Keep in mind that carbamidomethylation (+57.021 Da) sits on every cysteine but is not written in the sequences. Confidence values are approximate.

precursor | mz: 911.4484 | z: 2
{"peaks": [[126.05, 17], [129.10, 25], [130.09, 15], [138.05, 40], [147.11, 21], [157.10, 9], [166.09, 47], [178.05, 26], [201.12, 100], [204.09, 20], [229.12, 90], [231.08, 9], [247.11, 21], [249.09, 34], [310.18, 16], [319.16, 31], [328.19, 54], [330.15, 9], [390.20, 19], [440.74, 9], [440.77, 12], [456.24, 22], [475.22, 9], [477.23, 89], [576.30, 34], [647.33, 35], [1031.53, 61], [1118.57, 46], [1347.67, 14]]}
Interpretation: DIVM[+15.9949]TQSPSSLAVSAGDK
Posterior probability: 0.99
Other candidates: none in contention
Precursor error: -0.2 ppm; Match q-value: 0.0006; Source protein: Ig-like domain-containing protein (A0ABK0L243); Position in protein: 21-38; Species: Rattus norvegicus; Measured neutral mass: 1820.882 Da; Order not fixed by the main ion series: D1-I2, T5-Q6, P8-L11, G16-D17
Fragment annotation: 201.12 a2, 229.12 b2, 477.23 y5, 1031.53 y11, 328.19 b3, 1118.57 y12, 647.33 y7, 576.30 y6, 249.09 int M[+15.9949]T, 319.16 y3, 129.10 y1-H2O, 456.24 int PSSLA, 147.11 y1, 247.11 int VM[+15.9949], 390.20 y4, 310.18 b3-H2O, 130.09 y1-NH3, 1347.67 y14, 231.08 int M[+15.9949]T-H2O, 475.22 b4

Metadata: The specimen is from Rattus norvegicus. Enzyme: trypsin.